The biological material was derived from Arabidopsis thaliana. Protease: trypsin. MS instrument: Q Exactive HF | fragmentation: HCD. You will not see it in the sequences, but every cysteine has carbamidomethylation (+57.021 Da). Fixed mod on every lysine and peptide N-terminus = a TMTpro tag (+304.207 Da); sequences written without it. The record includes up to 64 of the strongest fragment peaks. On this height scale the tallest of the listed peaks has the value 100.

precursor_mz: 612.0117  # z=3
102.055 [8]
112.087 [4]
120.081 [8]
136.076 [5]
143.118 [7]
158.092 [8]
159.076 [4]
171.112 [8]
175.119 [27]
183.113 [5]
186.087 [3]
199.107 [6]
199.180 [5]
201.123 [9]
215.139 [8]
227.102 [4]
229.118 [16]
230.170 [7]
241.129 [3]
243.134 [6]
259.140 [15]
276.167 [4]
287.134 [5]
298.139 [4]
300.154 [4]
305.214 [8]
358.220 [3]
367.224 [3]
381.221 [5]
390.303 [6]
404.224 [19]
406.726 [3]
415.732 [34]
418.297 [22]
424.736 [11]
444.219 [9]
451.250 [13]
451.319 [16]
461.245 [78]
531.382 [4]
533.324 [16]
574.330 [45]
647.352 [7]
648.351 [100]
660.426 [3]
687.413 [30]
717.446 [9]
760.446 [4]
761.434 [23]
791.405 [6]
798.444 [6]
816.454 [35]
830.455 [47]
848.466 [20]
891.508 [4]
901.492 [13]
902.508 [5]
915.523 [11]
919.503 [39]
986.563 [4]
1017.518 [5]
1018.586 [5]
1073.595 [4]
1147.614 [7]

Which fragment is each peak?
imm(E)	102.055
imm(R-NH3)	112.087
AV-CO internal	143.118
y1-NH3+	158.092
SA internal	159.076
AV internal	171.112
y1+	175.119
IS-H2O internal	183.113
GGA internal	186.087
IS internal	201.123
EL-CO internal	215.139
DI internal	229.118
EL internal	243.134
y2-NH3+	259.140
y2+	276.167
GGAT internal	287.134
AVE internal	300.154
whole tag	305.214
a1+	390.303
y4+	404.224
b1+	418.297
y5-NH3+	444.219
y5+	461.245
b2+	533.324
y6+	574.330
b3+	648.351
y7+	687.413
b4+	761.434
y8-H2O+	798.444
y8+	816.454
b5-H2O+	830.455
b5+	848.466
a6+	891.508
b6-H2O+	901.492
y9+	915.523
b6+	919.503
y10+	986.563
y11+	1073.595
b8+	1147.614

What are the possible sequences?
IDDISAVELIGGATR - 0.99